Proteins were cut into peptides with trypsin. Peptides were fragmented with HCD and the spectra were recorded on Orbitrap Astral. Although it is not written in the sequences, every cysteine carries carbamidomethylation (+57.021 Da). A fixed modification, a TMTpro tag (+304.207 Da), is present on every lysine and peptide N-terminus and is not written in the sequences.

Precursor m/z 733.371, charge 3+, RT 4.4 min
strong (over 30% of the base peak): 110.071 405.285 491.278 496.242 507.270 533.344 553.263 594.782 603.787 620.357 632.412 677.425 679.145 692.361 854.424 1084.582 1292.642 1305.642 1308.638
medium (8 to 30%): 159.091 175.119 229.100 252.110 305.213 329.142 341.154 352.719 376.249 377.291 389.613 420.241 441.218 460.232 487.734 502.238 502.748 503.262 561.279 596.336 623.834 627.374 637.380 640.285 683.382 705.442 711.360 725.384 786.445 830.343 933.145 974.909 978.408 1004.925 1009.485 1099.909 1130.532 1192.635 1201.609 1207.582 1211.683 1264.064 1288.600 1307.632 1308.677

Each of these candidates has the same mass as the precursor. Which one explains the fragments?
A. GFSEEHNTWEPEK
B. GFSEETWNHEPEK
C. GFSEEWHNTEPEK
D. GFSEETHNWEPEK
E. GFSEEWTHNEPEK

A, which is GFSEEHNTWEPEK. The counts of b and y ions that match are 7 for A, 4 for B, 4 for C, 5 for D and 4 for E.

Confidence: 99%
Assigned peaks: 677.425: y3; 596.336: b3; 725.384: b4; 854.424: b5; 496.242: b6 2+; 553.263: b7 2+; 603.787: b8 2+; 594.782: b8-H2O 2+; 110.071: immonium H; 159.091: immonium W; 305.213: intact tag